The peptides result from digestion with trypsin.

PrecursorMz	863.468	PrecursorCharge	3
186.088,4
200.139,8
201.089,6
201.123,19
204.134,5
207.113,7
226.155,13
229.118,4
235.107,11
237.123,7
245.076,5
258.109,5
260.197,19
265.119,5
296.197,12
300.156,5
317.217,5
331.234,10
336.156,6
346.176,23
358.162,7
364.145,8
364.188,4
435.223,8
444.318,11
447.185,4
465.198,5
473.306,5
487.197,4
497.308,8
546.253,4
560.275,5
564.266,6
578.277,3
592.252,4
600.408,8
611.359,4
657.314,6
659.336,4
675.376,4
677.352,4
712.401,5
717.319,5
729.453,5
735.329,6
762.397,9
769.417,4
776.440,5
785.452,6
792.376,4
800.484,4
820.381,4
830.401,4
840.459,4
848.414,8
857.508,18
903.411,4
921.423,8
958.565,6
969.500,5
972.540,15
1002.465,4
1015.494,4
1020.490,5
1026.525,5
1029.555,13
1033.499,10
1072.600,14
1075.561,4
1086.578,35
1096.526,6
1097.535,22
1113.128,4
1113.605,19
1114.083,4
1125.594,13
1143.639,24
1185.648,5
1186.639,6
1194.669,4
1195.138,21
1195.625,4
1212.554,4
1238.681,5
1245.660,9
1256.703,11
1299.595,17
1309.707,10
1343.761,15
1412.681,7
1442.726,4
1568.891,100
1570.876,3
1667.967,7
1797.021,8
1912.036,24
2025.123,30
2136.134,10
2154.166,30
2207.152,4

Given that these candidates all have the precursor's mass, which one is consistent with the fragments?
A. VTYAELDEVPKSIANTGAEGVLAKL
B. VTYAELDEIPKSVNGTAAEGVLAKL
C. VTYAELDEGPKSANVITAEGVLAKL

Choose A, VTYAELDEVPKSIANTGAEGVLAKL.

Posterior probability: 99%
Peak assignments:
186.088	int. AN
200.139	int. AK
201.089	int. AE
201.123	b2
207.113	int. YA-CO
226.155	int. PK
229.118	int. LD
235.107	int. YA
237.123	int. TY-CO
245.076	int. DE
258.109	int. GAE
260.197	y2
265.119	int. TY
331.234	y3
336.156	int. TYA
346.176	b3-H2O
358.162	int. ELD
364.188	b3
435.223	b4
444.318	y4
465.198	int. TYAE
497.308	int. PKSIA
546.253	b5-H2O
564.266	b5
600.408	y6
659.336	b6-H2O
677.352	b6
729.453	y7
776.440	y16-NH3 2+
792.376	b7
800.484	y8
857.508	y9
903.411	b8-H2O
921.423	b8
958.565	y10
1020.490	b9
1072.600	y11
1143.639	y12
1343.761	y14
1568.891	y16
1667.967	y17
1797.021	y18
1912.036	y19
2025.123	y20
2136.134	y21-H2O
2154.166	y21
Apparently also in the isolation window: QFTETGAIGQIGEAVGGPLSSDGVIGK (3+), giving y2 204.134, y3 317.217, y5 473.306, b7 735.329, y8 762.397, b8 848.414, y10 972.540, y11 1029.555, b10 1033.499, y12 1086.578, y13 1185.648